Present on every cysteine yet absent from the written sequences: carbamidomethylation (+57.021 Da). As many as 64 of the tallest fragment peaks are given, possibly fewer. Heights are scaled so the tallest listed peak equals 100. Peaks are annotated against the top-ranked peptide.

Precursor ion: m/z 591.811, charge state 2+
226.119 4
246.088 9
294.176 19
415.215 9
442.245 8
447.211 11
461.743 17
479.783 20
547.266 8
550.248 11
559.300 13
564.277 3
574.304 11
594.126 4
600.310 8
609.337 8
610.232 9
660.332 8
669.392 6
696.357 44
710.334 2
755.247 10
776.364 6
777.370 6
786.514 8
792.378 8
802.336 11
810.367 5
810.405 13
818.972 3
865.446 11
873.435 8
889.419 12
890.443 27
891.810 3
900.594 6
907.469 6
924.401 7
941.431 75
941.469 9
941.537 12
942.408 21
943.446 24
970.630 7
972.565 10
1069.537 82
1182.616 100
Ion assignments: 294.18 is y2 +FK, 696.36 is y6, 810.41 is y7 +N, 941.43 is y8 +M, 1069.54 is y9 +K, 574.30 is b5, 792.38 is y7-H2O, 924.40 is y8-NH3, 1182.62 is p
Suggested sequence: LKMNSLSDFK (confidence 99%)
Theoretical neutral mass: 1181.6114 Da
Explained intensity: 50%
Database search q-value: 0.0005
Order not fixed by the main ion series: L6-D8, F9-K10

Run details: Sample origin: Flavobacterium johnsoniae. The sample: medium: CYE medium. The digestion used trypsin. What were the spectra measured on? timsTOF Pro.